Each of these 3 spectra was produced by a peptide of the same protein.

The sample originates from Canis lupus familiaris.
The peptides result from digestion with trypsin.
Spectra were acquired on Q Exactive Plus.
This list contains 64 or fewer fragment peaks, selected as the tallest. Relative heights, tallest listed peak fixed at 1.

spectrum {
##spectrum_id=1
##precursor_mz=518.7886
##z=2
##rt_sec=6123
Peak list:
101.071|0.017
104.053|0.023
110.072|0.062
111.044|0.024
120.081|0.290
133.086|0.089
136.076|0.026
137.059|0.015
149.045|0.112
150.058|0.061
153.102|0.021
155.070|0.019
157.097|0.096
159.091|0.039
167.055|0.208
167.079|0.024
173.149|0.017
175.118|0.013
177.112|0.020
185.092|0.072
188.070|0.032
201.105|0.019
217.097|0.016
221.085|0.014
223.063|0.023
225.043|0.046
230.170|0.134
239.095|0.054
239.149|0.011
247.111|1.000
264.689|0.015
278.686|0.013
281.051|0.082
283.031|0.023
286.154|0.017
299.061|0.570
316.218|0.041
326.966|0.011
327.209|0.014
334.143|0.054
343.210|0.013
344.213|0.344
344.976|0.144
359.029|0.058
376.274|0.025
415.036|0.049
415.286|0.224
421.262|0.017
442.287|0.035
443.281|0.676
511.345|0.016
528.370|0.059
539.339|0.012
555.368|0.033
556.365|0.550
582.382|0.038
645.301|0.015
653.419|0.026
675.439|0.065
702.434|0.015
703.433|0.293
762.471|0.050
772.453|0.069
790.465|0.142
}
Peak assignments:
- y1, 150.058
- y2, 247.111
- y3, 334.143
- b1, 344.213
- b2, 443.281
- b3, 556.365
- b4, 703.433
- b5, 790.465
- b3-NH3, 539.339
- b5-H2O, 772.453
- a1, 316.218
- a2, 415.286
- a3, 528.370
- a4, 675.439
- a5, 762.471
- SP-CO internal, 157.097
- SP internal, 185.092
- Imm-M, 104.053
- Imm-F, 120.081
- cleaved tag, 230.170
Ranking:
1) (+229.16)-NVIFSPM | very strong, 98%

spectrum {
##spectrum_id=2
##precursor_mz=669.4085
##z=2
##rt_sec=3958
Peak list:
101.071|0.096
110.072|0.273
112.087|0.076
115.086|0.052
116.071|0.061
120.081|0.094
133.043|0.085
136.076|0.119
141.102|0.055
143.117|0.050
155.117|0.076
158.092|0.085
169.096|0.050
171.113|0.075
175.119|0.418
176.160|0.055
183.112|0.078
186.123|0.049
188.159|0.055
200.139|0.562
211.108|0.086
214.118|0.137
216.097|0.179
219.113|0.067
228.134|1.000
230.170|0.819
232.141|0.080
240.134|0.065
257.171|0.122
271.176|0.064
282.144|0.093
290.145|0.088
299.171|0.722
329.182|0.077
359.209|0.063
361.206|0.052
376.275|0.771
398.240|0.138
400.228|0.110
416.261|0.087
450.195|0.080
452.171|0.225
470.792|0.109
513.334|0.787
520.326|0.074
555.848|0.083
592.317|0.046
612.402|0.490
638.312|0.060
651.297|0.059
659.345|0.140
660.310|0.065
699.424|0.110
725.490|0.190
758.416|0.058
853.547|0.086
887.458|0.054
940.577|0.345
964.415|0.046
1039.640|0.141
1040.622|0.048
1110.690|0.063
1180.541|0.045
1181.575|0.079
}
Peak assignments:
- y1, 376.275
- y2, 513.334
- y3, 612.402
- y4, 725.490
- y5, 853.547
- y6, 940.577
- y6²⁺, 470.792
- y7, 1039.640
- y7²⁺, 520.326
- y8, 1110.690
- y8²⁺, 555.848
- b2, 228.134
- b3, 299.171
- b4, 398.240
- b2-NH3, 211.108
- b3-NH3, 282.144
- a2, 200.139
- a3, 271.176
- AV-CO internal, 143.117
- AV internal, 171.113
- SQ internal, 216.097
- SQI internal, 329.182
- Imm-Q, 101.071
- Imm-H, 110.072
- cleaved tag, 230.170
Ranking:
1) NLAVSQIVHK(+229.16) | very strong, 99%

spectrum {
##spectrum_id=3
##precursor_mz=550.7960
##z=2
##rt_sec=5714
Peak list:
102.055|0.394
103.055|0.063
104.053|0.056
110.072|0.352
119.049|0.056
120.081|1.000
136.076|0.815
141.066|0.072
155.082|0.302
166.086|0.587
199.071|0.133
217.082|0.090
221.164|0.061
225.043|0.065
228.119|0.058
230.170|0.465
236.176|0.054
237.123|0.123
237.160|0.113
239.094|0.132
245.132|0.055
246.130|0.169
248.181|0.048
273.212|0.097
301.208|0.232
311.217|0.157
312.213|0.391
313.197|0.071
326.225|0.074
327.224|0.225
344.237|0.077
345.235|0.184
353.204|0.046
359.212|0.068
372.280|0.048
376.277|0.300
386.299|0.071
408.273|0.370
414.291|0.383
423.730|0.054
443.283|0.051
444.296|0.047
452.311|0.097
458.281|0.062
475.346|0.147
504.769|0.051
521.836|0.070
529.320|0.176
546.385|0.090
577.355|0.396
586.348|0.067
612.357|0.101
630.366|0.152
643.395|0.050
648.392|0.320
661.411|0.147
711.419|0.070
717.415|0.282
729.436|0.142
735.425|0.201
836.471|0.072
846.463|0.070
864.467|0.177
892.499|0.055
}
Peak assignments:
- y1, 166.086
- y2, 237.123
- b1, 301.208
- b2, 414.291
- b3, 577.355
- b4, 648.392
- b5, 735.425
- b6, 864.467
- b5-H2O, 717.415
- b6-H2O, 846.463
- a1, 273.212
- a2, 386.299
- a6, 836.471
- SE-H2O internal, 199.071
- SE internal, 217.082
- Imm-E, 102.055
- Imm-F, 120.081
- Imm-Y, 136.076
- cleaved tag, 230.170
Ranking:
1) (+229.16)-ALYASEAF | very strong, 99%

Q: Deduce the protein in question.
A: Serpin family A member 3 (SERPINA3, A0A8P0NIS8).

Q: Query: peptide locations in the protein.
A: NVIFSPM (73-79), ALYASEAF (160-167), NLAVSQIVHK (352-361).

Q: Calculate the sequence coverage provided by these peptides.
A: The coverage comes to 25 of 424 residues, or 6%.